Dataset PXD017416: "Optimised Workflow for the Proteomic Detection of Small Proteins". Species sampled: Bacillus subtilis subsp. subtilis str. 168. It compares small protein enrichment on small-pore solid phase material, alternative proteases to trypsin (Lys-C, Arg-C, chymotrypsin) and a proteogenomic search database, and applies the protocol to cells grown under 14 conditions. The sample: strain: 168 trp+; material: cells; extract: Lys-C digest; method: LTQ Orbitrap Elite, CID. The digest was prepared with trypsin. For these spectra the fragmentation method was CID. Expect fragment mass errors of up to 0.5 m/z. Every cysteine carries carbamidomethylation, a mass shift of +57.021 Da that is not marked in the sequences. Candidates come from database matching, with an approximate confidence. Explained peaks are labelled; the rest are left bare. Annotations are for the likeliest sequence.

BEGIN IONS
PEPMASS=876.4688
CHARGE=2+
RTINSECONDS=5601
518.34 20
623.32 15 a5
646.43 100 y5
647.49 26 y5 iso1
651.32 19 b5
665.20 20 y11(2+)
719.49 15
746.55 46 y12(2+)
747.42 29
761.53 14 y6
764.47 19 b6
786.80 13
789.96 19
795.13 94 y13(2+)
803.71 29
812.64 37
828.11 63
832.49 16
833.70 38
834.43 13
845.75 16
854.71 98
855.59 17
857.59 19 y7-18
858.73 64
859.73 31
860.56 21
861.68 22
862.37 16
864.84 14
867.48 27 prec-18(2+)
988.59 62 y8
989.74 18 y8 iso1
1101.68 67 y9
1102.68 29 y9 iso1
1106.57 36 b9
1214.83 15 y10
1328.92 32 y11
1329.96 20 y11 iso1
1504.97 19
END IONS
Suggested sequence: YPYNLLINDLRETK
Confidence: confident, 99%
Mods: none | Elemental formula: C80H126N20O24 | Theoretical neutral mass: 1750.9254 Da | Intensity explained: 53% | Bonds covered: 8 of 13 | From protein: Surfactin synthase subunit 1 (srfAA, P27206) | Organism: Bacillus subtilis